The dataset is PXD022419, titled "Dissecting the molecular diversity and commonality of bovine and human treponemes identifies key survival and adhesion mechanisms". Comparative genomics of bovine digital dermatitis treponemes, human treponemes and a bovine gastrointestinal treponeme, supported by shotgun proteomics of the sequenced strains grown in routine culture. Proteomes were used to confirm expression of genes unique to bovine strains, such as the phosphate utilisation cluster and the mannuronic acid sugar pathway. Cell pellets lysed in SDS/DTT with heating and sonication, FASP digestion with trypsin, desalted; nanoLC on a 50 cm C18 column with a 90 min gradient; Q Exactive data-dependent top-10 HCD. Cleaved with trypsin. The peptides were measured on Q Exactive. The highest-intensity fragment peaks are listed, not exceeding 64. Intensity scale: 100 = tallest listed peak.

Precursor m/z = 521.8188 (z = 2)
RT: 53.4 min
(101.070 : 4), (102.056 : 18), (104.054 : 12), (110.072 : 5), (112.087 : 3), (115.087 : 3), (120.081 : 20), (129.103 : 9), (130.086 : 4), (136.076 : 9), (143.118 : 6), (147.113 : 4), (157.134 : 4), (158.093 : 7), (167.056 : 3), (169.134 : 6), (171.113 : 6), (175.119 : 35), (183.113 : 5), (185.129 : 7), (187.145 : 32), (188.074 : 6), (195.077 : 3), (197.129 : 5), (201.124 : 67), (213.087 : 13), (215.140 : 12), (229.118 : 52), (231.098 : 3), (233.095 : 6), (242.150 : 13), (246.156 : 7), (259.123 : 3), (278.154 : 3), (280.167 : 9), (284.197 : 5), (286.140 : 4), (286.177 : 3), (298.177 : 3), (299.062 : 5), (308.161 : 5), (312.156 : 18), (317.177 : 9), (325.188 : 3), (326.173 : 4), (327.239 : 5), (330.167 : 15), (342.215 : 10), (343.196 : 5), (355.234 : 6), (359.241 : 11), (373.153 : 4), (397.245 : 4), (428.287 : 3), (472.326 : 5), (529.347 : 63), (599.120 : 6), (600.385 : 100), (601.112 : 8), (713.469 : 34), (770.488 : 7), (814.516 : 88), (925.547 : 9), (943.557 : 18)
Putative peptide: VETLAGILAR
Certainty: 0.99
Could also be: nothing close
Modified residues: none | Precursor mass error: +4.6 ppm | Share of listed intensity explained: 79% | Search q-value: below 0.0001 | Protein match: Probable tRNA sulfurtransferase (thiI, A0AA87TEW9) | Residues: 222-231 | Observed mass: 1041.623 Da | Order not fixed by the main ion series: none
Matched peaks: [(102.056, "imm(E)"), (112.087, "imm(R-NH3)"), (143.118, "int. GI-CO"), (157.134, "int. LA-CO"), (158.093, "y1-NH3"), (171.113, "int. GI"), (175.119, "y1"), (185.129, "int. LA"), (187.145, "int. TL-CO"), (197.129, "int. TL-H2O"), (201.124, "a2"), (213.087, "int. ET-H2O"), (215.140, "int. TL"), (229.118, "b2"), (231.098, "int. ET"), (242.150, "int. LAG"), (246.156, "y2"), (284.197, "int. GIL"), (286.177, "int. TLA"), (312.156, "b3-H2O"), (330.167, "b3"), (342.215, "y3-NH3"), (343.196, "int. TLAG"), (355.234, "int. LAGI"), (359.241, "y3"), (472.326, "y4"), (529.347, "y5"), (600.385, "y6"), (713.469, "y7"), (814.516, "y8"), (925.547, "y9-H2O"), (943.557, "y9")]